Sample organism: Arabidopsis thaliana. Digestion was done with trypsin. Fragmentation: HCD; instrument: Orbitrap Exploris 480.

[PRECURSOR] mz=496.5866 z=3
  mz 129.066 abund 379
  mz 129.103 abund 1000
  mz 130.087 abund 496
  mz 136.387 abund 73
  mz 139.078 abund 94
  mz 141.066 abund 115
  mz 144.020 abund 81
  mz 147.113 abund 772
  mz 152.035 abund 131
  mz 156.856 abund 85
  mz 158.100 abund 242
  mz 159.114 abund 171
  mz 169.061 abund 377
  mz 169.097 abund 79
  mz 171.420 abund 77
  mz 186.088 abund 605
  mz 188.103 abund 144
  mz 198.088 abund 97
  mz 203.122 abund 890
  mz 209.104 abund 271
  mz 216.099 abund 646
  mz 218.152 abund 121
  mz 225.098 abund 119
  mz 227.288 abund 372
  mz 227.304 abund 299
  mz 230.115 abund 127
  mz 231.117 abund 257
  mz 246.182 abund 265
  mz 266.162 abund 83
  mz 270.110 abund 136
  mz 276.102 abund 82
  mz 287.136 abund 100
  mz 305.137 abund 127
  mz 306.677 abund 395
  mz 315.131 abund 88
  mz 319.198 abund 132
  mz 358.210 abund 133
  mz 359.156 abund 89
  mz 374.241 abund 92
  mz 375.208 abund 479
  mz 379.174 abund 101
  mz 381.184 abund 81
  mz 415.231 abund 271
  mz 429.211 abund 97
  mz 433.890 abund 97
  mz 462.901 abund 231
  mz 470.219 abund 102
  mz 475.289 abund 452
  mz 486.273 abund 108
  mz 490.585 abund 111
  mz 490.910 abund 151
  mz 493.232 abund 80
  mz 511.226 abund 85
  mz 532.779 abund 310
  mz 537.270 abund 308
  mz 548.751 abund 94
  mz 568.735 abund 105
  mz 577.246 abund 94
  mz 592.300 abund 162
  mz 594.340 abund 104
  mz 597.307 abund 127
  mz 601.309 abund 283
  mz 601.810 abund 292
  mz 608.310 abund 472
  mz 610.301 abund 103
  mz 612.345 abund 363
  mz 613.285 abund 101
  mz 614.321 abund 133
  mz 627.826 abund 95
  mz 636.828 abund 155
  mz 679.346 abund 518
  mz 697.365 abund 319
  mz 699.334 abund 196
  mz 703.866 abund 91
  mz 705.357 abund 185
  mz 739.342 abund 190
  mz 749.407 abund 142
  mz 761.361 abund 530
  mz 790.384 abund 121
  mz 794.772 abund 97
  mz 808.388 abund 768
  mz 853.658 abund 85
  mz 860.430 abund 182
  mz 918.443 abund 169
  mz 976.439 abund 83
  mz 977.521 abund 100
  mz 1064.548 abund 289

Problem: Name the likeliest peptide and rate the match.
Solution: TNAHSVEHHTQVK
Estimated confidence: highly likely, 90%
Other possibilities: none found

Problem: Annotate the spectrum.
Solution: y1 = 147.113, y2 = 246.182, y3 = 374.241, y4 = 475.289, y5 = 612.345, y5(2+) = 306.677, y6 = 749.407, y6(2+) = 375.208, y8 = 977.521, y9 = 1064.548, y9(2+) = 532.779, y10(2+) = 601.309, y11(2+) = 636.828, y12(3+) = 462.901, b2 = 216.099, b3 = 287.136, b5 = 511.226, b6 = 610.301, b7 = 739.342, y1-H2O = 129.103, y1-NH3 = 130.087, y5-H2O = 594.340, y10-H2O(2+) = 592.300, y11-H2O(2+) = 627.826, b2-H2O = 198.088, b3-NH3 = 270.110, b10-H2O(2+) = 548.751, a2 = 188.103, parent-H2O(3+) = 490.585, parent-NH3(3+) = 490.910, y10(2+) isotope = 601.810